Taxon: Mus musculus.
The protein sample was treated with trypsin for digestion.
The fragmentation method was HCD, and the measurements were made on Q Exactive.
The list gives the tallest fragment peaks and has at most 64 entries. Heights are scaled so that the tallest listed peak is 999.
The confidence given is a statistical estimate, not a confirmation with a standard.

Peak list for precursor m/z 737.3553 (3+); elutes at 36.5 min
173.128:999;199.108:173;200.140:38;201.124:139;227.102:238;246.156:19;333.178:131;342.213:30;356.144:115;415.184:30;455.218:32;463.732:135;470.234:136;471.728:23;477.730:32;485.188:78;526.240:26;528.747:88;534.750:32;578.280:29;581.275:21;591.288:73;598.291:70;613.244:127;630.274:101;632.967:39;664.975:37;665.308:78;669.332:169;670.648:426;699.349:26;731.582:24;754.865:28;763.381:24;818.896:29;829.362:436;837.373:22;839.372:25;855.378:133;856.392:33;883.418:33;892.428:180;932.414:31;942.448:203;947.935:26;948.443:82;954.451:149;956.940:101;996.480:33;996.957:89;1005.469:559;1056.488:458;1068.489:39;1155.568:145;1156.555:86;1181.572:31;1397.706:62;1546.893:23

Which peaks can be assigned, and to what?
333.178 is y3, 470.234 is y4, 598.291 is y5, 669.332 is y6, 829.362 is y7, 415.184 is y7²⁺, 942.448 is y8, 471.728 is y8²⁺, 1056.488 is y9, 528.747 is y9²⁺, 1155.568 is y10, 578.280 is y10²⁺, 1397.706 is y11, 699.349 is y11²⁺, 763.381 is y12²⁺, 892.428 is y14²⁺, 956.940 is y15²⁺, 1005.469 is y16²⁺, 670.648 is y16³⁺, 201.124 is b2, 581.275 is y5-NH3, 754.865 is y12-NH3²⁺, 818.896 is y13-H2O²⁺, 883.418 is y14-H2O²⁺, 947.935 is y15-H2O²⁺, 948.443 is y15-NH3²⁺, 996.480 is y16-H2O²⁺, 996.957 is y16-NH3²⁺, 173.128 is a2, 199.108 is PE-CO internal, 227.102 is PE internal, 342.213 is K[GG]V internal, 356.144 is PEE internal, 485.188 is PEEE internal, 613.244 is PEEEQ internal

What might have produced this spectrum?
SIPEEEQK[GG]VNIC[Carbamidomethyl]AQHGEK
Confidence in the match: 0.99